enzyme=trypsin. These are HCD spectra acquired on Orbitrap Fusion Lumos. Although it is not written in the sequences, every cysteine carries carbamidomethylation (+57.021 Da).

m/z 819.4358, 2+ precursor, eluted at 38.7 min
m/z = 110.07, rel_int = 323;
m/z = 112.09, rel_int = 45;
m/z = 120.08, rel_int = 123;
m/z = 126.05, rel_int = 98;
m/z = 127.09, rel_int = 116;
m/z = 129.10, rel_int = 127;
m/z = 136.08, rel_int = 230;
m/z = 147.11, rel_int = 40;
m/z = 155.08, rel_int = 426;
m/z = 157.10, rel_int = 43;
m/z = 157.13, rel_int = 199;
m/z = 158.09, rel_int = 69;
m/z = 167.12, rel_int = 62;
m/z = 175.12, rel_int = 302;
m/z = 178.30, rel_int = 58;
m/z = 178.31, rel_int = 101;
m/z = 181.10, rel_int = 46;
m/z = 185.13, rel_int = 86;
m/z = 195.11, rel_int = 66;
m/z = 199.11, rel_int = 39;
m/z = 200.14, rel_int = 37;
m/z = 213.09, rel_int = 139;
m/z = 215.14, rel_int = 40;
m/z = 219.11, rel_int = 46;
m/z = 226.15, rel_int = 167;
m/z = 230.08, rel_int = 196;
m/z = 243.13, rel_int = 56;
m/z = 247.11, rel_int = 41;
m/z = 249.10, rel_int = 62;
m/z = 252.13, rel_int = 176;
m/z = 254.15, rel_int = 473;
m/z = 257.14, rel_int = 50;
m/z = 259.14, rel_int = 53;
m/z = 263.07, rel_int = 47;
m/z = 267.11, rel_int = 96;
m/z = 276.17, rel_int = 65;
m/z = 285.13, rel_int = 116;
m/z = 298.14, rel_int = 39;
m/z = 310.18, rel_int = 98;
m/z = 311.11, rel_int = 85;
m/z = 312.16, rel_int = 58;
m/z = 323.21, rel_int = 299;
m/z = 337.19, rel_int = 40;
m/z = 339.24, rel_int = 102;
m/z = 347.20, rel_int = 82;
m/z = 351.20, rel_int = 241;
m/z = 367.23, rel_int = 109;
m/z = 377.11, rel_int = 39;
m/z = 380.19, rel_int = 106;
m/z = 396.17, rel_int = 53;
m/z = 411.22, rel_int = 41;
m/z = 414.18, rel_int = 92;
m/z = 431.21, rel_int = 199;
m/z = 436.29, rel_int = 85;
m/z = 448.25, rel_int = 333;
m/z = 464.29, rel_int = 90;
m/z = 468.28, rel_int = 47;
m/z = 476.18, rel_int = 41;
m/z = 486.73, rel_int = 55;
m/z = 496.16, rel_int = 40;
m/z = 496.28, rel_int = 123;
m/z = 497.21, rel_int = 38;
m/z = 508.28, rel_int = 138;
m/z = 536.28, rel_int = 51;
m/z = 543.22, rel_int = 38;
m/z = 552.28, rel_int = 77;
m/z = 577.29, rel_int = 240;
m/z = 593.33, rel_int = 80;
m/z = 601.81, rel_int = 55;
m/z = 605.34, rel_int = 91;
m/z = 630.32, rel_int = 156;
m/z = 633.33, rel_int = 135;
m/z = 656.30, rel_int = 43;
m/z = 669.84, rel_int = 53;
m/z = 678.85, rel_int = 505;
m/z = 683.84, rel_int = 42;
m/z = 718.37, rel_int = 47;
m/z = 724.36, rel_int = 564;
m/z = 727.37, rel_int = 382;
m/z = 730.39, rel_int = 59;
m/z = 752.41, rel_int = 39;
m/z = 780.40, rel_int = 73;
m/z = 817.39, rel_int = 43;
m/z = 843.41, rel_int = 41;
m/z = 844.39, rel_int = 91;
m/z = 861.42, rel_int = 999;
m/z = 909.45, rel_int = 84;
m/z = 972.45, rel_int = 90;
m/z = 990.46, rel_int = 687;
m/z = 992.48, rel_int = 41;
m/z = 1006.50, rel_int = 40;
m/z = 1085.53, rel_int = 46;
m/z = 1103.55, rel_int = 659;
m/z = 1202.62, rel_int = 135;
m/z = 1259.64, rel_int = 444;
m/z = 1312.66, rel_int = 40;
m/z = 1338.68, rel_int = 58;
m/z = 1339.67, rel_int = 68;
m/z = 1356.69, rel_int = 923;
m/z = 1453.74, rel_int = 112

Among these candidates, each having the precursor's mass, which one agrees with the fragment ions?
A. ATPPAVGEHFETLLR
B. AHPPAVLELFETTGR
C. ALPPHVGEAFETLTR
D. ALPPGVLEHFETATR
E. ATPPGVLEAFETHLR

Best fit: D
Looking at matched b and y ions, we get 1 for A, 1 for B, 9 for C, 20 for D and 1 for E.

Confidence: confident
Ions assigned:
110.07 immonium H
112.09 immonium R-NH3
120.08 immonium F
127.09 internal PG-CO
129.10 internal GV-CO
155.08 internal PG
157.10 internal GV
157.13 a2
158.09 y1-NH3
167.12 b2-H2O
175.12 y1
185.13 b2
195.11 internal PP
215.14 internal LE-CO
243.13 internal LE
249.10 internal EH-H2O
252.13 internal PPG
254.15 internal PGV
257.14 internal HF-CO
259.14 y2-NH3
267.11 internal EH
276.17 y2
285.13 internal HF
347.20 y3
351.20 internal PPGV
367.23 internal PGVL
380.19 internal LEH
396.17 internal EHF-H2O
414.18 internal EHF
431.21 y7++
448.25 y4
464.29 internal PPGVL
486.73 y8-H2O++
496.28 internal PGVLE
543.22 internal EHFE
552.28 y9++
577.29 y5
593.33 internal PPGVLE
601.81 y10++
630.32 y11++
633.33 internal PGVLEH
669.84 y12-H2O++
678.85 y12++
718.37 y13-H2O++
724.36 y6
727.37 y13++
843.41 y7-H2O
844.39 y7-NH3
861.42 y7
972.45 y8-H2O
990.46 y8
1085.53 y9-H2O
1103.55 y9
1202.62 y10
1259.64 y11
1338.68 y12-H2O
1339.67 y12-NH3
1356.69 y12
1453.74 y13